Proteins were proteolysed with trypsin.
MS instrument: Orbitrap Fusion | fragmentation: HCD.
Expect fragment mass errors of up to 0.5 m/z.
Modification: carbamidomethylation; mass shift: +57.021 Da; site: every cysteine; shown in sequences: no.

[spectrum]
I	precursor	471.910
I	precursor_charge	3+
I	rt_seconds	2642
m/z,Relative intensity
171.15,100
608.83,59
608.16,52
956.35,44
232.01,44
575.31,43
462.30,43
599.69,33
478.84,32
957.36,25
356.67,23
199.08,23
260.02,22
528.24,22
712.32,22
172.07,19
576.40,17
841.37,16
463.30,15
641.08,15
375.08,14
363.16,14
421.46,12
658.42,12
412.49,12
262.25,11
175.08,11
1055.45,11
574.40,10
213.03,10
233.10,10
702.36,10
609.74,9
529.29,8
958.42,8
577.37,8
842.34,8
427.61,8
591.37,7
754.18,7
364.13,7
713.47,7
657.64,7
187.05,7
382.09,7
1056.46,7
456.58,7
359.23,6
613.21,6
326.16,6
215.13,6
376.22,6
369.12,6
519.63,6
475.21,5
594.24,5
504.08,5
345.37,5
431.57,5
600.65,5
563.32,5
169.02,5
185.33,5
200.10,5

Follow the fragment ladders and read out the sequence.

The precursor ion (m/z 471.910, charge 3+) has a neutral mass of 1412.708 Da.

y series read C-terminus first; origin at water plus a proton (19.018):
y1 175.08: +156.06 = R
y3 363.16: +188.08 = a gap, perhaps G + M, or S + T
y4 462.30: +99.14 = V
y5 575.31: +113.01 = L/I
y6 712.32: +137.01 = H
y7 841.37: +129.05 = E
y8 956.35: +114.98 = D
y9 1055.45: +99.10 = V
The whole peptide (MH+) lies 358.27 above the last y ion, matching a gap (residues unknown)

b ions read from the N-terminal end; the starting point is a proton (1.007):
b2 199.08: +198.07 = a gap, perhaps P + T, or V + V
b3 359.23: +160.15 = C(+57.02)
b? 702.36: +343.13 = a gap (residues unknown)

Sequence with mass gaps: <gap 198.07>CVDEHLV<gap 188.08>R. Read L as L or I.

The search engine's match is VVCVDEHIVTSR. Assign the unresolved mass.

198.07 = VV (calculated 198.137)
188.08 = TS (calculated 188.080)
Calculated mass 1412.708 Da; observed 1412.708 Da.

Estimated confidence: very strong, 99%
Explained peaks: 171.15: a2, 175.08: y1, 199.08: b2, 356.67: y6^2+, 359.23: b3, 363.16: y3, 421.46: y7^2+, 462.30: y4, 463.30: y4 isotope, 478.84: y8^2+, 528.24: y9^2+, 575.31: y5, 576.40: y5 isotope, 608.16: y10^2+, 702.36: b6, 712.32: y6, 713.47: y6 isotope, 841.37: y7, 842.34: y7 isotope, 956.35: y8, 957.36: y8 isotope, 1055.45: y9, 1056.46: y9 isotope